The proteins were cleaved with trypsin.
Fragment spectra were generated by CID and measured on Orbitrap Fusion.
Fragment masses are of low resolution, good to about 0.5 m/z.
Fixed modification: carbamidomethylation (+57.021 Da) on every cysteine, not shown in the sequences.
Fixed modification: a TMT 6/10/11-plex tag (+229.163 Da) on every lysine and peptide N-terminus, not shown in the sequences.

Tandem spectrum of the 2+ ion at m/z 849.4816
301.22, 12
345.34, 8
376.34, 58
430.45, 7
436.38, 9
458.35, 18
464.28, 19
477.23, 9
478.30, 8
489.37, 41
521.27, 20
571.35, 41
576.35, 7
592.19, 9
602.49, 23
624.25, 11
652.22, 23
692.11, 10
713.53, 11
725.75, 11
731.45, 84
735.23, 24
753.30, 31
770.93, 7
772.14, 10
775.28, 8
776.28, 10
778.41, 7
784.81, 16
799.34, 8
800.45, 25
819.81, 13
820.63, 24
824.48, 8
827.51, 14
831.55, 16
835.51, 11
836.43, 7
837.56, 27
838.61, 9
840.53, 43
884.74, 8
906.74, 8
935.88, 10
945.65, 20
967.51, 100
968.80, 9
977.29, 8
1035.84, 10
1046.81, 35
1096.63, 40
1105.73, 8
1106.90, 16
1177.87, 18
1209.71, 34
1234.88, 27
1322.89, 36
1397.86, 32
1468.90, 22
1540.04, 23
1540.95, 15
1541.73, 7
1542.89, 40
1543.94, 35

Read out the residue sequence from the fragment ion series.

The precursor appears at m/z 849.4816 with charge 2+; its neutral mass is 1696.949 Da.

y series, read from the C-terminus, beginning at water plus a proton (19.018):
y1 376.34: +357.32 = K(+229.16)
y2 489.37: +113.03 = L/I
y3 602.49: +113.12 = L/I
y4 731.45: +128.96 = E
y6 945.65: +214.20 = a gap (could be D + V, or L/I + T, in either order)
y7 1046.81: +101.16 = T
y8 1177.87: +131.06 = M
y9 1234.88: +57.01 = G
y10 1397.86: +162.98 = Y
Last y -> MH+ (whole peptide): 300.10 = A with the terminal +229.16

b ladder from the N-terminus, baseline proton = 1.007:
b1 301.22: +300.21 = A with the terminal +229.16
b2 464.28: +163.06 = Y
b3 521.27: +56.99 = G
b4 652.22: +130.95 = M
b5 753.30: +101.08 = T
b7 967.51: +214.21 = a gap (could be D + V, or L/I + T, in either order)
b8 1096.63: +129.12 = E
b9 1209.71: +113.08 = L/I
b10 1322.89: +113.18 = L/I
From the final b ion to the full peptide (MH+, water subtracted): 357.06 = K(+229.16)

Reading, N- to C-terminus: AYGMT[214.21]ELLK (unresolved stretches are given as masses). Each L may be isoleucine.

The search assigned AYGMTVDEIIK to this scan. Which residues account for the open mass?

- VD: calculated 214.095, observed 214.21
Whole peptide: calculated 1696.948 Da, measured 1696.949.

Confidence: secure, 99%
Fragment matches:
y1: 376.34
y2: 489.37
y3: 602.49
y4: 731.45
y6: 945.65
y7: 1046.81
y8: 1177.87
y9: 1234.88
y10: 1397.86
b1: 301.22
b2: 464.28
b3: 521.27
b4: 652.22
b5: 753.30
b7: 967.51
b8: 1096.63
b9: 1209.71
b10: 1322.89
y4-H2O: 713.53
a2: 436.38
a4: 624.25
a6: 824.48
parent-H2O++: 840.53